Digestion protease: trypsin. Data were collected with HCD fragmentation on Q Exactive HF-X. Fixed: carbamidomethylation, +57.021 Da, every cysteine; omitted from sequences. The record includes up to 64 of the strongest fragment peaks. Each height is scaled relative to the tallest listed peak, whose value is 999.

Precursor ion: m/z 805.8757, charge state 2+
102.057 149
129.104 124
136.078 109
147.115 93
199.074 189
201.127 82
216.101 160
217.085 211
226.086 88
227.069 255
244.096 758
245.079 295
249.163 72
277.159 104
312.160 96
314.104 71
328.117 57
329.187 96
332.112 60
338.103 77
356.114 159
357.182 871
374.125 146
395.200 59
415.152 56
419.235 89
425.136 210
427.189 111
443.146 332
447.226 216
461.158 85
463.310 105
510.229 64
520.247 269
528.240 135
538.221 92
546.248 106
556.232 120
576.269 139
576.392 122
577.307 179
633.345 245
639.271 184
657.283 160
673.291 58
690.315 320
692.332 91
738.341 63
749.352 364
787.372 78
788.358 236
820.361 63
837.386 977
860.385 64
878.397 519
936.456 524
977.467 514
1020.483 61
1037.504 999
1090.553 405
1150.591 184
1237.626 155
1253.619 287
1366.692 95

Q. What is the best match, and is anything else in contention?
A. EDESLTVFNEGNEK [near certain]

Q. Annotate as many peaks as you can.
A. y9 = 1037.50, y7 = 837.39, y8 = 936.46, b4-H2O = 443.15, y6 = 690.32, b2 = 245.08, b2-H2O = 227.07, y4 = 447.23, a2 = 217.09, y10 = 1150.59, b6-H2O = 657.28, b3-H2O = 356.11, y11 = 1237.63, a1 = 102.06, b3 = 374.13, y5 = 576.27, y1-H2O = 129.10, b5-H2O = 556.23, y1 = 147.12, b4 = 461.16, int(SL) = 201.13, int(DES-H2O) = 314.10, y7-NH3 = 820.36, y9-NH3 = 1020.48, int(DES) = 332.11, y6-NH3 = 673.29
Likely interfering peptide: NEIYLVEGDSAGGSAK (2+), giving b2 = 244.10, b3 = 357.18, b4 = 520.25, y8 = 692.33, y9 = 749.35, y10 = 878.40, y11 = 977.47, y12 = 1090.55, y13 = 1253.62